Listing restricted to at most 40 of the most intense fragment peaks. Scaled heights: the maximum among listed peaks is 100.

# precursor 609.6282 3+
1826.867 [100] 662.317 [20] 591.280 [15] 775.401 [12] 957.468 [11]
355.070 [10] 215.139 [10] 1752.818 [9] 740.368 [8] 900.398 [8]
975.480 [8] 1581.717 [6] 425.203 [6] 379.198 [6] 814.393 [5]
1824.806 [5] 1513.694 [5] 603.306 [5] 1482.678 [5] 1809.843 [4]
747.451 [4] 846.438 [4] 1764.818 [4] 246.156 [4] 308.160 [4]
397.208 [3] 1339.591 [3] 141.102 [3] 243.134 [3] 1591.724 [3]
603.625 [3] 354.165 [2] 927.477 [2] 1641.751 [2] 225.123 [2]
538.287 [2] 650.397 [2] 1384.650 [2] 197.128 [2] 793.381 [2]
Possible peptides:
- [Carbamidomethyl]-KQELEEIC[Carbamidomethyl]HDLEAR: 45%
- K[Carbamidomethyl]QELEEIC[Carbamidomethyl]HDLEAR: 40%
Measured neutral mass: 1825.863 Da
Assigned peaks for the leading candidate:
1826.867 [100] [precursor] 662.317 [20] [?] 591.280 [15] [?] 775.401 [12] [?] 957.468 [11] [?]
355.070 [10] [?] 215.139 [10] [?] 1752.818 [9] [?] 740.368 [8] [y6] 900.398 [8] [y7]
975.480 [8] [?] 1581.717 [6] [b12] 425.203 [6] [?] 379.198 [6] [?] 814.393 [5] [b6]
1824.806 [5] [?] 1513.694 [5] [y12] 603.306 [5] [y5] 1482.678 [5] [?] 1809.843 [4] [?]
747.451 [4] [?] 846.438 [4] [?] 1764.818 [4] [?] 246.156 [4] [y2] 308.160 [4] [?]
397.208 [3] [?] 1339.591 [3] [b10] 141.102 [3] [?] 243.134 [3] [?] 1591.724 [3] [?]
603.625 [3] [precursor-H2O(3+)] 354.165 [2] [?] 927.477 [2] [b7] 1641.751 [2] [y13] 225.123 [2] [?]
538.287 [2] [?] 650.397 [2] [?] 1384.650 [2] [y11] 197.128 [2] [?] 793.381 [2] [?]

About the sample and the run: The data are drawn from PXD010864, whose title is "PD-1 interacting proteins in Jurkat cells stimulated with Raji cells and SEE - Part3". Sample source (organism): Homo sapiens. Experimental condition: strain: Jurkat T cells with Raji B cells; material: cell lysate; extract: Strep-Tactin affinity purification of PD-1 complexes. Proteins were subjected to digestion with trypsin. The peptides were measured on Orbitrap Fusion Lumos. Charge deconvolution was applied to those fragments whose charge was readable.